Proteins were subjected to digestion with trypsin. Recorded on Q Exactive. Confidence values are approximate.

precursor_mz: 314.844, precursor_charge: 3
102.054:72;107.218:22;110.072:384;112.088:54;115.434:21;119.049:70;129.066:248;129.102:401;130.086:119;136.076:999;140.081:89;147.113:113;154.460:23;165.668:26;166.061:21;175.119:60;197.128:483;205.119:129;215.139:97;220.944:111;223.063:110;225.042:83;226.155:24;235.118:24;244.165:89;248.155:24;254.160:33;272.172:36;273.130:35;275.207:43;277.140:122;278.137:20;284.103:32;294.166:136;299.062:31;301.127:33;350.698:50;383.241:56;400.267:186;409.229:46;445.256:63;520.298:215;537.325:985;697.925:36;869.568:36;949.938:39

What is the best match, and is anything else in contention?
EIYHRPK (confidence 0.99)

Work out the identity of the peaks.
immonium Y = 136.08; y4 = 537.33; y1-H2O = 129.10; immonium H = 110.07; y4-NH3 = 520.30; y3 = 400.27; internal HR = 294.17; y1-NH3 = 130.09; y1 = 147.11; a2 = 215.14; y2 = 244.17; a1 = 102.05; y3-NH3 = 383.24; immonium R-NH3 = 112.09; y5 2+ = 350.70; internal RP = 254.16; internal YH = 301.13; y2-H2O = 226.16